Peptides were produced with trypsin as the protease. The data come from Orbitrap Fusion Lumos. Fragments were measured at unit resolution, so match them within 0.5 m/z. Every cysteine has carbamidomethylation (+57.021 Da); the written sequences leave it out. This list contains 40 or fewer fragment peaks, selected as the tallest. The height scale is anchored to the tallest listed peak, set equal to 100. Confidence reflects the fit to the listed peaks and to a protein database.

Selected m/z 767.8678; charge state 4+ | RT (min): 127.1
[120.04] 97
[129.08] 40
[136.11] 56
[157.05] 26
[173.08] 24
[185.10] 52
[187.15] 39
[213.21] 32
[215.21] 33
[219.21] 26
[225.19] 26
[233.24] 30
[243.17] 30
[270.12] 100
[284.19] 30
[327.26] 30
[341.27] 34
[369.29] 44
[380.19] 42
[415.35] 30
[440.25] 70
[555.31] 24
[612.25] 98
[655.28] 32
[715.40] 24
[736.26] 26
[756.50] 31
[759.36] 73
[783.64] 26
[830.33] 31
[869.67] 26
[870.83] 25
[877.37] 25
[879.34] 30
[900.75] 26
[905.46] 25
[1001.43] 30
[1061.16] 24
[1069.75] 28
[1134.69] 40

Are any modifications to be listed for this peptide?
Yes. Reportable: oxidation on M6.

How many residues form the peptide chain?
It contains 30 residues.

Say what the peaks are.
immonium F at 120.04, a2 at 129.08, b2 or y1-H2O at 157.05, y3(2+) or b4(2+) at 185.10, b3 at 270.12, b4 or y3 at 369.29, y7(2+) at 380.19, y4 or b5 at 440.25, y5 at 555.31, y6 at 612.25, y7 at 759.36, y8 at 830.33, y17(2+) at 869.67, b17(2+) or y25(3+) at 877.37, y26(3+) at 900.75, y18(2+) at 905.46, y10 at 1001.43, y21-H2O(2+) at 1061.16, y21(2+) at 1069.75, y22(2+) at 1134.69

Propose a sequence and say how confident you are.
* GVIVAM[Oxidation]TLEEAEAAVHDMLAGNAFGDAGHR (confidence 95%)